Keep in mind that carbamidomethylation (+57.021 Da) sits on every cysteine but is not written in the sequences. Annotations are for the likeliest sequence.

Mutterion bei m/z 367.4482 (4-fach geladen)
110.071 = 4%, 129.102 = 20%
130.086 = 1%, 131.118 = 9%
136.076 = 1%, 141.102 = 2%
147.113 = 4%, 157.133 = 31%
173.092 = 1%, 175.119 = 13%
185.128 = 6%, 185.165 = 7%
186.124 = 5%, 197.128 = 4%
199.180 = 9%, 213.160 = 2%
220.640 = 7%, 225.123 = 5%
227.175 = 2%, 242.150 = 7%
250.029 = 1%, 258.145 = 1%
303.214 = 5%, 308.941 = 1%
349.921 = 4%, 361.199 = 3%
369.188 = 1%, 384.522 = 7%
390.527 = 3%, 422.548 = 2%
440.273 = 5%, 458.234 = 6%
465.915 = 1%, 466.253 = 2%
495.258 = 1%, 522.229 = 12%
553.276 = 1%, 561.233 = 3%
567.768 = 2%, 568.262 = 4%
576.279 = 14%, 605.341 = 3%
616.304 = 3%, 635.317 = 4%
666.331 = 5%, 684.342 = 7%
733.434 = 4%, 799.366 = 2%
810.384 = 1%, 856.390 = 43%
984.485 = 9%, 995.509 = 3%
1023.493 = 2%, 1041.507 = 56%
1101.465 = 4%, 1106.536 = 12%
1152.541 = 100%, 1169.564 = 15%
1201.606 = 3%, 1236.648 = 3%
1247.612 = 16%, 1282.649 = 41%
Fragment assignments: {"y_1": 175.119, "y_2": 303.214, "y_3": 440.273, "y_3(2+)": 220.640, "y_5": 684.342, "y_6": 799.366, "y_7": 856.390, "y_8": 984.485, "y_9": 1041.507, "y_10": 1169.564, "y_10(3+)": 390.527, "y_11": 1282.649, "y_12(3+)": 465.915, "b_2": 185.128, "y_5-H2O": 666.331, "y_9-H2O": 1023.493, "y_10-NH3": 1152.541, "y_10-H2O(2+)": 576.279, "a_2": 157.133, "int. GK": 186.124, "int. LL-CO": 199.180, "int. LL": 227.175, "int. LQ": 242.150, "imm H": 110.071, "y_12(3+) 13C": 466.253}
Ranking:
- ALLQGKGDS[+27.9949]EHKR 0.90
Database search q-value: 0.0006
Neutral mass: 1465.764 Da
Residues the ladder does not order: S9-E10

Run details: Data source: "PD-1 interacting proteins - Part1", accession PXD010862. Biological source: Mus musculus. The sample: material: CD4+ effector T cells; extract: Strep-Tactin affinity purification of PD-1 complexes. The digesting enzyme was trypsin. The spectra were recorded on Orbitrap Fusion Lumos. The peak lists were processed by MaxQuant, which moves fragments of known charge to their 1+ m/z.